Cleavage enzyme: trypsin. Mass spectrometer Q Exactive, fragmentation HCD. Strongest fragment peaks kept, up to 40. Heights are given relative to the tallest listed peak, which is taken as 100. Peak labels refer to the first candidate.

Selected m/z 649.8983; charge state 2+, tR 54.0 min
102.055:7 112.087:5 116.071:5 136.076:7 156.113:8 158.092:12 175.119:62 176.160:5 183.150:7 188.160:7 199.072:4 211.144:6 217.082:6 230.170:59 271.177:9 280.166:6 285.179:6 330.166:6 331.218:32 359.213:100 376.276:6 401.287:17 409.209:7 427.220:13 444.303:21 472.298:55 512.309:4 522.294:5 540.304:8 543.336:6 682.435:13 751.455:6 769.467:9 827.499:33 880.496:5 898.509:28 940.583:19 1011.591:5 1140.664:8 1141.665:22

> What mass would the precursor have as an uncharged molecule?
By the relation M = (m/z − 1.00728) × 2, M is 1297.782 Da.

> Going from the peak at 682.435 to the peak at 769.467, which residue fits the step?
gap=87.032; residue=serine (S); residue mass=87.032

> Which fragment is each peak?
y1+: 175.12
y3+: 401.29
y7+: 827.50
y8+: 940.58
b1+: 359.21
b2+: 472.30
b4+: 682.44
b5+: 769.47
b6+: 898.51
b7+: 1011.59
y1-NH3+: 158.09
y2-NH3+: 271.18
b5-H2O+: 751.46
b6-H2O+: 880.50
a1+: 331.22
a2+: 444.30
IP-CO internal: 183.15
SE-H2O internal: 199.07
IP internal: 211.14
SE internal: 217.08
LSE internal: 330.17
PLSE internal: 427.22
PLSEI internal: 540.30
immonium E: 102.06
immonium R-NH3: 112.09
whole tag: 230.17

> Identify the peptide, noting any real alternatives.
{"(tmt)-EIPLSEILR": "secure, 99%"}

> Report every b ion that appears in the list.
b1, b2, b4, b5, b6 and b7.

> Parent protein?
Serine/threonine-protein kinase D3 (Prkd3, Q8K1Y2), residues 459 to 467.

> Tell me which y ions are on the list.
y1, y3, y7 and y8.

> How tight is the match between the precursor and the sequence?
The expected m/z is 649.8977, making the error +0.9 ppm.